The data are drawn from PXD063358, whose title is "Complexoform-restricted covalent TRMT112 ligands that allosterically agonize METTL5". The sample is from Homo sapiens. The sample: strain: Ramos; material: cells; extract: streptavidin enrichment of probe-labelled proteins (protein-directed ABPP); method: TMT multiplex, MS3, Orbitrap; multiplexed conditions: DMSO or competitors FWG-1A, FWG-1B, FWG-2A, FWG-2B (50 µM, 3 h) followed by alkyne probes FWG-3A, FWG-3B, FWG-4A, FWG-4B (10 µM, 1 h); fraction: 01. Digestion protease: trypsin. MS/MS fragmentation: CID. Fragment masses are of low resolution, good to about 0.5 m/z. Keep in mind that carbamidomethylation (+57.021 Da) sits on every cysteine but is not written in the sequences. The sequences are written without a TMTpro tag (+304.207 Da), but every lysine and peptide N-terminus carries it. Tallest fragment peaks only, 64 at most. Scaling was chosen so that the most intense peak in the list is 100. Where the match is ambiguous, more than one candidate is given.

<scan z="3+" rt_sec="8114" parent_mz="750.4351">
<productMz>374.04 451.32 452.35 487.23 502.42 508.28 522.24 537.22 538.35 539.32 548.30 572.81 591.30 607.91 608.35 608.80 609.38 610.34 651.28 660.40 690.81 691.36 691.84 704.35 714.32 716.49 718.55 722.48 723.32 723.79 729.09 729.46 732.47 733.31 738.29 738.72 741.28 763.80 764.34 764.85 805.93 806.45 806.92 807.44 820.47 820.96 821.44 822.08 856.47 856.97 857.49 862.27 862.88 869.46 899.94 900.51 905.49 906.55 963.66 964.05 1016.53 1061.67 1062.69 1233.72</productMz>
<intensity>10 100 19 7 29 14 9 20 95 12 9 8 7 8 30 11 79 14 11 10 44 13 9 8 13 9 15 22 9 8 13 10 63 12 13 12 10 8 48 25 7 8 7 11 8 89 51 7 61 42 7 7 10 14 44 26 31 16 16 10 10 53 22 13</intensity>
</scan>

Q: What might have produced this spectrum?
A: M(ox)LQLVGVTAM(ox)FIASK (0.99)

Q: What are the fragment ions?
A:
451.32  y1
538.35  y2
820.96  b12++
609.38  y3
856.47  b13++
1061.67  b7
764.34  b11++
899.94  b14++ or y14++
690.81  b10++
905.49  b5
608.35  b9-H2O++
722.48  y4
1062.69  b7 iso1
452.35  y1 iso1
906.55  b5 iso1
869.46  y5
610.34  y3 iso1
1233.72  b9
539.32  y2 iso1
1016.53  y6
723.32  y4 iso1
806.45  b4
572.81  b8-H2O++
704.35  y4-H2O
591.30  y3-H2O

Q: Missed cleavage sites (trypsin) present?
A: There are none.

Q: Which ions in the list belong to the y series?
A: y1, y2, y3, y4, y5 and y6.

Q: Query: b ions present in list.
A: b4, b5, b7, b9, b10, b11, b12 and b13.